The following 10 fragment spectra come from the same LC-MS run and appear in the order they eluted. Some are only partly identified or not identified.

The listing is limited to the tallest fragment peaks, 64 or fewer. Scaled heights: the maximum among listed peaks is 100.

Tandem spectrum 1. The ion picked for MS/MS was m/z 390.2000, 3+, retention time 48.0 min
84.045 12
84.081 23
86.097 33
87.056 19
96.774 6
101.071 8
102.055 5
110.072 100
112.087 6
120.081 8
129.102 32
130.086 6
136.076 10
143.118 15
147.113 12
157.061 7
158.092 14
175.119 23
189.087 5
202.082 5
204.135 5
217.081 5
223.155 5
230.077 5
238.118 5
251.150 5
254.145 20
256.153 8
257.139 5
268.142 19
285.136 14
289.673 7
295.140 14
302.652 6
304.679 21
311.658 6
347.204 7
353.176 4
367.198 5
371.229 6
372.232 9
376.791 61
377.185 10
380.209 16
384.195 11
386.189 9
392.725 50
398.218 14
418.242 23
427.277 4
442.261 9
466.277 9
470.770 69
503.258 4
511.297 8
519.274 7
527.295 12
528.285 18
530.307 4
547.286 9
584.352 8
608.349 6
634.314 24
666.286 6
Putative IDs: {"HFLHSEATAR": 0.99}
Mods: none
Calculated mass: 1167.5785 Da
Intensity explained: 41%
Bond coverage: 7 of 9
Peak assignments: 175.119: y1+ | 347.204: y3+ | 418.242: y4+ | 547.286: y5+ | 634.314: y6+ | 386.189: y7++ | 285.136: b2+ | 398.218: b3+ | 268.142: b4++ | 311.658: b5++ | 158.092: y1-NH3+ | 377.185: y7-H2O++ | 380.209: b3-H2O+ | 302.652: b5-H2O++ | 257.139: a2+ | 384.195: precursor-H2O+++ | 84.045: imm(E-H2O) | 86.097: imm(L/I) | 102.055: imm(E) | 110.072: imm(H) | 112.087: imm(R-NH3) | 120.081: imm(F)

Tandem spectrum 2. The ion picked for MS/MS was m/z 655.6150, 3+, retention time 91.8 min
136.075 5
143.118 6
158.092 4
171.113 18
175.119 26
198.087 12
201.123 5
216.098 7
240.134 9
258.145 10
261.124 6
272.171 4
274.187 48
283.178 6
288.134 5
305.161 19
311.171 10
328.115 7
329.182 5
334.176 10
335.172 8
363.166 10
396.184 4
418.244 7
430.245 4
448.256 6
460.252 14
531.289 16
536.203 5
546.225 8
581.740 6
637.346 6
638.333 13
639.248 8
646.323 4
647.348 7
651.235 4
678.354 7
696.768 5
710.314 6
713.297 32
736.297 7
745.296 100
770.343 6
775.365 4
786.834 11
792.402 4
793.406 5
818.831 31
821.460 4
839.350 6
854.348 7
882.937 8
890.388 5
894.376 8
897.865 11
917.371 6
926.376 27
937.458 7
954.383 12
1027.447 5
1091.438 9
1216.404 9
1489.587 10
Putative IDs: {"IGSAFPDDGHDETSM(ox)DVR": 0.98}
Mods: oxidation on M15
Calculated mass: 1963.8218 Da
Intensity explained: 62%
Bond coverage: 9 of 17
Peak assignments: 175.119: y1+ | 274.187: y2+ | 581.740: y10++ | 696.768: y12++ | 1489.587: y13+ | 745.296: y13++ | 818.831: y14++ | 854.348: y15++ | 897.865: y16++ | 926.376: y17++ | 171.113: b2+ | 258.145: b3+ | 329.182: b4+ | 158.092: y1-NH3+ | 713.297: y13-CH4SO++ | 736.297: y13-H2O++ | 786.834: y14-CH4SO++ | 894.376: y17-CH4SO++ | 917.371: y17-H2O++ | 240.134: b3-H2O+ | 311.171: b4-H2O+ | 143.118: a2+ | 198.087: internal-GSA-H2O | 216.098: internal-GSA | 328.115: internal-PDD | 363.166: internal-GSAF

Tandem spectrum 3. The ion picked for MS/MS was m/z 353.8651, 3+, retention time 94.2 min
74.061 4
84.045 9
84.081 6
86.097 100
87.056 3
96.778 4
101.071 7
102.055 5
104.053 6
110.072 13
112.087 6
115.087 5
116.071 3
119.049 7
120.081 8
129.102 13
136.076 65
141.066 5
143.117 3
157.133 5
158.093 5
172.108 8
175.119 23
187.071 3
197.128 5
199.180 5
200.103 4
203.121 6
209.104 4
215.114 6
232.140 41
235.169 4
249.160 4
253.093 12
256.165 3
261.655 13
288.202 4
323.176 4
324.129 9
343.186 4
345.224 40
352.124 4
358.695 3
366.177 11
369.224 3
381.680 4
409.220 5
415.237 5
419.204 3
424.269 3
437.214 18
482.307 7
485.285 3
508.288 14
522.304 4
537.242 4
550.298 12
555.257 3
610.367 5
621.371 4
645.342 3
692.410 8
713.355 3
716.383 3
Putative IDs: {"MVLAGHIYR": 0.55}
Peak assignments: 175.119: y1+ | 645.342: y5+ | 323.176: y5++ | 716.383: y6+ | 358.695: y6++ | 415.237: b4+ | 158.093: y1-NH3+ | 203.121: a2+ | 86.097: imm(L/I) | 104.053: imm(M) | 110.072: imm(H) | 112.087: imm(R-NH3) | 136.076: imm(Y)
Probably mixed in: LDHALYLGR (3+, m/z 353.20): 232.140: y2+ | 345.224: y3+ | 366.177: b3+ | 437.214: b4+ | 508.288: y4+ | 550.298: b5+ | 621.371: y5+ | 692.410: y6+

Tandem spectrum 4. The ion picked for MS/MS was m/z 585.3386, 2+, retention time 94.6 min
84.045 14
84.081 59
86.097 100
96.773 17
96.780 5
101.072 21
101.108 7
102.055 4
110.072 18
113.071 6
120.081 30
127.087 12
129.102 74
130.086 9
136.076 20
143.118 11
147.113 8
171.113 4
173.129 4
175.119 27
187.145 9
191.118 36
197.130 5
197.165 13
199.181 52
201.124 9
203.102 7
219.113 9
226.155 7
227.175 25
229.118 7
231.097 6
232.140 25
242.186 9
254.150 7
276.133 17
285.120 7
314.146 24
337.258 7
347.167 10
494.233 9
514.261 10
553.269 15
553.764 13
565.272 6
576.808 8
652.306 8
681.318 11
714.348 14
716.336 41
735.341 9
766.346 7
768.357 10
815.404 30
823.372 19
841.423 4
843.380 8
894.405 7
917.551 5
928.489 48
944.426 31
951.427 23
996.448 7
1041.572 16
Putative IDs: {"KLLVYGSAYR": 0.99}
Mods: none
Calculated mass: 1168.6604 Da
Intensity explained: 35%
Bond coverage: 6 of 9
Peak assignments: 175.119: y1+ | 553.269: y5+ | 716.336: y6+ | 815.404: y7+ | 928.489: y8+ | 1041.572: y9+ | 242.186: b2+ | 337.258: b3-H2O+ | 101.108: a1+ | 84.081: imm(K-NH3) | 86.097: imm(L/I) | 136.076: imm(Y)

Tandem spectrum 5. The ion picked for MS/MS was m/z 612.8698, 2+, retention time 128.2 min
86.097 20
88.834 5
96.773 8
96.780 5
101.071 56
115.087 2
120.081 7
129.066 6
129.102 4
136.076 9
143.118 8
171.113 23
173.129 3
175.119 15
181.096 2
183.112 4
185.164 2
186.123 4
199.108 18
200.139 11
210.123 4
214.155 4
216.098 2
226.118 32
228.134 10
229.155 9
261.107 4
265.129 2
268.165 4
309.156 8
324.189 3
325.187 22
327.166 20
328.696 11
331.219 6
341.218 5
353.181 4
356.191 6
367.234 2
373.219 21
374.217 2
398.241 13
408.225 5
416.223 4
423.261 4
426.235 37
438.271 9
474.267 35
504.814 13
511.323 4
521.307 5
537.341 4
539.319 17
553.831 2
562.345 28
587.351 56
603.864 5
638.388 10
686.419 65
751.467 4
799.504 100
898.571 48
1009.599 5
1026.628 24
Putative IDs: {"TPQVLVLTPTR": 0.99}
Mods: none
Calculated mass: 1223.7238 Da
Intensity explained: 85%
Bond coverage: 9 of 10
Peak assignments: 175.119: y1+ | 373.219: y3+ | 474.267: y4+ | 587.351: y5+ | 686.419: y6+ | 799.504: y7+ | 898.571: y8+ | 1026.628: y9+ | 562.345: y10++ | 199.108: b2+ | 327.166: b3+ | 426.235: b4+ | 539.319: b5+ | 638.388: b6+ | 751.467: b7+ | 356.191: y3-NH3+ | 1009.599: y9-NH3+ | 504.814: y9-H2O++ | 553.831: y10-NH3++ | 181.096: b2-H2O+ | 309.156: b3-H2O+ | 408.225: b4-H2O+ | 521.307: b5-H2O+ | 171.113: a2+ | 398.241: a4+ | 511.323: a5+ | 603.864: precursor-H2O++ | 200.139: internal-QV-CO | 226.118: internal-PQ | 228.134: internal-QV | 325.187: internal-PQV | 341.218: internal-QVL | 438.271: internal-PQVL | 537.341: internal-PQVLV | 86.097: imm(L/I) | 101.071: imm(Q)

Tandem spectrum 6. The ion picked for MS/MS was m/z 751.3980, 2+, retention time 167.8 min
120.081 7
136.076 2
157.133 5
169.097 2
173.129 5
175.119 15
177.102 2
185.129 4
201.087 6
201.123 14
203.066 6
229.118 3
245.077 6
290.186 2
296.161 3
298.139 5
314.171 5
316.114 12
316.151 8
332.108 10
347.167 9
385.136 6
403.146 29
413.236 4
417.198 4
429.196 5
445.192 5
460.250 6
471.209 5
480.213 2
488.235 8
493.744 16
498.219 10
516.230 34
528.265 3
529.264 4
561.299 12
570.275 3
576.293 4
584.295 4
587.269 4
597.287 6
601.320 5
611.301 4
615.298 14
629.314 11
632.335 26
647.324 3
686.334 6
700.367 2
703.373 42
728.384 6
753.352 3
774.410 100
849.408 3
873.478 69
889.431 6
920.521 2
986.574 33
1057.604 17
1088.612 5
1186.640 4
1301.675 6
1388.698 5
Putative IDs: {"ISDEALVAAATLGDR": 0.99}
Mods: none
Calculated mass: 1500.7784 Da
Intensity explained: 77%
Bond coverage: 13 of 14
Peak assignments: 175.119: y1+ | 347.167: y3+ | 460.250: y4+ | 561.299: y5+ | 632.335: y6+ | 703.373: y7+ | 774.410: y8+ | 873.478: y9+ | 1057.604: y11+ | 1186.640: y12+ | 1301.675: y13+ | 1388.698: y14+ | 201.123: b2+ | 316.151: b3+ | 445.192: b4+ | 516.230: b5+ | 629.314: b6+ | 728.384: b7+ | 298.139: b3-H2O+ | 498.219: b5-H2O+ | 611.301: b6-H2O+ | 173.129: a2+ | 417.198: a4+ | 488.235: a5+ | 601.320: a6+ | 157.133: internal-AL-CO | 185.129: internal-AL | 201.087: internal-EA | 203.066: internal-SD | 245.077: internal-DE | 296.161: internal-EAL-H2O | 314.171: internal-EAL | 316.114: internal-DEA | 332.108: internal-SDE | 403.146: internal-SDEA | 413.236: internal-EALV | 429.196: internal-DEAL

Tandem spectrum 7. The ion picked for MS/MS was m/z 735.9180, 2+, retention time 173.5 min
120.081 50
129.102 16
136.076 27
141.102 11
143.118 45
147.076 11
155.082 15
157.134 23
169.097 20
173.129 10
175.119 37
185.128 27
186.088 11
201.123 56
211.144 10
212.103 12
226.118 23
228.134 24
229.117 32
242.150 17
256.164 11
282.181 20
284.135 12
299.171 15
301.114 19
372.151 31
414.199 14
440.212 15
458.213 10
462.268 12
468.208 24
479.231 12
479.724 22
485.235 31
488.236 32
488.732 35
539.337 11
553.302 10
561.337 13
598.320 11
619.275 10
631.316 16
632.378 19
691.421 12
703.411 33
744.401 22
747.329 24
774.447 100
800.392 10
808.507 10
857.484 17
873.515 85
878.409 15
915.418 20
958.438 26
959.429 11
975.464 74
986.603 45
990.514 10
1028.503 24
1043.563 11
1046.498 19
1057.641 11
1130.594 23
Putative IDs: {"IADNALVAAAVLSSR": 0.99}
Mods: none
Calculated mass: 1469.8202 Da
Intensity explained: 38%
Bond coverage: 10 of 14
Peak assignments: 175.119: y1+ | 462.268: y4+ | 561.337: y5+ | 632.378: y6+ | 703.411: y7+ | 774.447: y8+ | 873.515: y9+ | 986.603: y10+ | 1057.641: y11+ | 185.128: b2+ | 414.199: b4+ | 485.235: b5+ | 598.320: b6+ | 468.208: b5-NH3+ | 157.134: a2+ | 242.150: internal-VAA | 299.171: internal-NAL | 301.114: internal-ADN | 372.151: internal-ADNA

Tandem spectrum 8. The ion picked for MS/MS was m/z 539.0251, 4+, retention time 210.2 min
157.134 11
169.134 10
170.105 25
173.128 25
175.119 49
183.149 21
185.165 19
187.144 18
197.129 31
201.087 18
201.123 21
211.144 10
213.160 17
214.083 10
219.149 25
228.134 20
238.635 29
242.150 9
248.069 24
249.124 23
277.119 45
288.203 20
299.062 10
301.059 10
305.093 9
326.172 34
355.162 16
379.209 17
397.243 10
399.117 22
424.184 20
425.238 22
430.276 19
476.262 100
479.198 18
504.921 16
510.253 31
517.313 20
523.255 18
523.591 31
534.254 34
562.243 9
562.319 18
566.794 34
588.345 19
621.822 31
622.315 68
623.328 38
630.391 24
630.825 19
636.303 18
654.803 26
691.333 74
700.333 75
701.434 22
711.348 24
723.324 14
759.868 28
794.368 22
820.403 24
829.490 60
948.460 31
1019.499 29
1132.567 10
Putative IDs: {"FEFVAEAVQLAQEETGEKK": 0.99}
Mods: none
Calculated mass: 2152.0688 Da
Intensity explained: 26%
Bond coverage: 11 of 18
Peak assignments: 562.319: y5+ | 820.403: y7+ | 948.460: y8+ | 1019.499: y9+ | 510.253: y9++ | 566.794: y10++ | 630.825: y11++ | 277.119: b2+ | 424.184: b3+ | 523.255: b4+ | 723.324: b6+ | 794.368: b7+ | 621.822: y11-H2O++ | 622.315: y11-NH3++ | 249.124: a2+

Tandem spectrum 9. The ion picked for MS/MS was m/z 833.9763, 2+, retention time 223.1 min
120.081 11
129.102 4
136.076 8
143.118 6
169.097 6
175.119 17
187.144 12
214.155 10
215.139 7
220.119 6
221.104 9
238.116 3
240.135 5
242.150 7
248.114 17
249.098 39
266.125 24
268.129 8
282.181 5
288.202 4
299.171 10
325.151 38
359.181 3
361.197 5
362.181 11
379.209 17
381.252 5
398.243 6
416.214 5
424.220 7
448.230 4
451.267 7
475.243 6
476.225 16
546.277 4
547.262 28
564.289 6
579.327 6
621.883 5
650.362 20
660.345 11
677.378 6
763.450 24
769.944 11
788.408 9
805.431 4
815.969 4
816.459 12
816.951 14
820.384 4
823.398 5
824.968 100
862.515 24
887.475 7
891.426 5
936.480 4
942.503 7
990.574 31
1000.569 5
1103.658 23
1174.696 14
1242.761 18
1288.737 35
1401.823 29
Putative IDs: {"QHLNALQVIAQYLR": 0.99}
Mods: none
Calculated mass: 1665.9315 Da
Intensity explained: 72%
Bond coverage: 13 of 13
Peak assignments: 175.119: y1+ | 288.202: y2+ | 451.267: y3+ | 579.327: y4+ | 650.362: y5+ | 763.450: y6+ | 862.515: y7+ | 990.574: y8+ | 1103.658: y9+ | 1174.696: y10+ | 1288.737: y11+ | 1401.823: y12+ | 769.944: y13++ | 266.125: b2+ | 379.209: b3+ | 564.289: b5+ | 677.378: b6+ | 805.431: b7+ | 248.114: b2-H2O+ | 249.098: b2-NH3+ | 361.197: b3-H2O+ | 362.181: b3-NH3+ | 475.243: b4-H2O+ | 476.225: b4-NH3+ | 546.277: b5-H2O+ | 547.262: b5-NH3+ | 660.345: b6-NH3+ | 788.408: b7-NH3+ | 887.475: b8-NH3+ | 824.968: precursor-H2O++ | 214.155: internal-LQ-CO | 242.150: internal-LQ | 299.171: internal-LNA | 136.076: imm(Y)

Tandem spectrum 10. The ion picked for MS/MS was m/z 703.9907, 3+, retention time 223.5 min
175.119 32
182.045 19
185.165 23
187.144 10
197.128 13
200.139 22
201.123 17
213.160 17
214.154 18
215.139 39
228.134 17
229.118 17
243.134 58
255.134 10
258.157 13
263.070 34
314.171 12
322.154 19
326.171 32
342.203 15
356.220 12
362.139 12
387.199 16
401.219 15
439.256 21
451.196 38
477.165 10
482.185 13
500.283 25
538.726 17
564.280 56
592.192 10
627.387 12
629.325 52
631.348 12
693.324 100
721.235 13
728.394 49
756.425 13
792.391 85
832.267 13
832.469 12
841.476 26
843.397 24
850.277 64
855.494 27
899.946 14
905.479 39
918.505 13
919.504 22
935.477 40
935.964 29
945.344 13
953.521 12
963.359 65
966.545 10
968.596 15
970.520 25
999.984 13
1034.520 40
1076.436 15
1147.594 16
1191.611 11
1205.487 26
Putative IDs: {"DM(ox)VDDEEILELVELEM(ox)R": 0.99}
Mods: oxidation on M2 and oxidation on M16
Calculated mass: 2108.9494 Da
Intensity explained: 69%
Bond coverage: 15 of 16
Peak assignments: 175.119: y1+ | 322.154: y2+ | 451.196: y3+ | 564.280: y4+ | 693.324: y5+ | 792.391: y6+ | 905.479: y7+ | 1034.520: y8+ | 1147.594: y9+ | 263.070: b2+ | 362.139: b3+ | 477.165: b4+ | 592.192: b5+ | 721.235: b6+ | 850.277: b7+ | 963.359: b8+ | 1076.436: b9+ | 1205.487: b10+ | 258.157: y2-CH4SO+ | 387.199: y3-CH4SO+ | 500.283: y4-CH4SO+ | 629.325: y5-CH4SO+ | 728.394: y6-CH4SO+ | 841.476: y7-CH4SO+ | 970.520: y8-CH4SO+ | 832.267: b7-H2O+ | 945.344: b8-H2O+ | 185.165: internal-LV-CO | 201.123: internal-VE-CO | 213.160: internal-LV | 215.139: internal-EI-CO | 229.118: internal-VE | 243.134: internal-EI | 342.203: internal-ELV | 356.220: internal-EIL

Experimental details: The protein sample was treated with trypsin for digestion. The measurements used Q Exactive as the mass spectrometer and HCD for fragmentation.